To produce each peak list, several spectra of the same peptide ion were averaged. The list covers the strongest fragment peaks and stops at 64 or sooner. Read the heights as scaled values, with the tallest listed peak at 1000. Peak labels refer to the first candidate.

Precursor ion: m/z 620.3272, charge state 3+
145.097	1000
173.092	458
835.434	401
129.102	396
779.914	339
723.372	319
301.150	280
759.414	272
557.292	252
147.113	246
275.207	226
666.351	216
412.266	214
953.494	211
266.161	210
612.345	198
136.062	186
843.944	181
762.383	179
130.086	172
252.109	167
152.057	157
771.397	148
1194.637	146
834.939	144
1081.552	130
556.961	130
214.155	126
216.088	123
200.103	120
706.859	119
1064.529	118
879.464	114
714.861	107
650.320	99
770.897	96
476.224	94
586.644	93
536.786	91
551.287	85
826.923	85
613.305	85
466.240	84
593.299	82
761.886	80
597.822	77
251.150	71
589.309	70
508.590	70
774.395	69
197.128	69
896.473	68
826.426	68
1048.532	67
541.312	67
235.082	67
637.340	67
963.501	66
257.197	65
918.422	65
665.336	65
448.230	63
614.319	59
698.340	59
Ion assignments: 129.10 y1-H2O; 130.09 y1-NH3; 145.10 a2; 147.11 y1; 173.09 b2; 200.10 int. AQ; 251.15 int. HL; 252.11 int. NH; 257.20 y2-H2O; 266.16 int. HK; 275.21 y2; 301.15 b3; 412.27 y3; 466.24 int. AEHK; 541.31 y4; 586.64 y15³⁺; 589.31 y10-NH3²⁺; 597.82 y10²⁺; 612.35 y5; 614.32 p-H2O³⁺; 637.34 a6; 665.34 b6; 666.35 y11²⁺; 714.86 y12-NH3²⁺; 723.37 y12²⁺; 759.41 y6; 771.40 y13-NH3²⁺; 779.91 y13²⁺; 834.94 y14-H2O²⁺; 835.43 y14-NH3²⁺; 843.94 y14²⁺; 879.46 y15²⁺; 896.47 y7; 953.49 y8; 963.50 b9; 1064.53 y9-NH3; 1081.55 y9; 1194.64 y10
Sequences that fit:
1. TAQINHLQGHFAEHKK, probability 99%
Theoretical neutral mass: 1857.9598 Da | Bonds covered: 15 of 15 | Protein match: Small ribosomal subunit protein uS15 (rpsO, P0ADZ4) | Protein's organism: Escherichia coli | Order not fixed by the main ion series: none

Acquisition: This one is from Escherichia coli. Peptide fragmentation: HCD.